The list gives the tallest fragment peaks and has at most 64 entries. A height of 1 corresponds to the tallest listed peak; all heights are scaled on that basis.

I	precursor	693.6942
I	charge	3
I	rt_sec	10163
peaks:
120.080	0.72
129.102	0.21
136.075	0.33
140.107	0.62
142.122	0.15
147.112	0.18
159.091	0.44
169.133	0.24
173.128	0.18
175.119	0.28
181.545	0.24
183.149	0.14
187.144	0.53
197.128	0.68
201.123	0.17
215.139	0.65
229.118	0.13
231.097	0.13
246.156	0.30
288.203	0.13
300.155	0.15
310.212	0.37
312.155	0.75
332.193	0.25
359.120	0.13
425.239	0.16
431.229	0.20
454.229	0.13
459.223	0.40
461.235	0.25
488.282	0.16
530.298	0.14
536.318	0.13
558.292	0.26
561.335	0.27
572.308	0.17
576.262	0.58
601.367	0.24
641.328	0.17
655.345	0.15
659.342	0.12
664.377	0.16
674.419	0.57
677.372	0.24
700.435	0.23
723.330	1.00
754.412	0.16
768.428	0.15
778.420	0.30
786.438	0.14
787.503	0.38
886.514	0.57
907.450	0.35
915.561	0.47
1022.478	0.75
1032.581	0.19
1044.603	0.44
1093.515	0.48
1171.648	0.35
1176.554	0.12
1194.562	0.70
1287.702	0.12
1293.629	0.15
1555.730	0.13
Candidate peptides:
1. ITLPVDFVTADK[Propionyl]FDENAK (90%)
Mods: propionylation on K12; Theoretical neutral mass: 2078.0572 Da; Precursor mass error: +1.7 ppm; Intensity explained: 54%; Bonds covered: 12 of 17; From protein: Phosphoglycerate kinase 1 (PGK1, P00558); Protein's organism: Homo sapiens
Interpreted peaks:
120.08: Imm-F
129.10: y1-H2O
147.11: y1
187.14: a2
197.13: b2-H2O
201.12: y2-NH3
215.14: b2
300.16: int DK[Propionyl]
310.21: b3-H2O
312.16: int PVD
332.19: y3
359.12: int DEN
425.24: int LPVD
454.23: y7(2+)
459.22: int PVDF
461.24: y4
558.29: int PVDFV
576.26: y5
659.34: int PVDFVT
723.33: y6
768.43: b7-H2O
786.44: b7
907.45: y7
1022.48: y8
1093.52: y9
1176.55: y10-H2O
1194.56: y10
1293.63: y11
1555.73: y13

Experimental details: Species in the dataset: Escherichia coli and Homo sapiens. The digest was prepared with trypsin. Run on Orbitrap Eclipse, fragmented with HCD.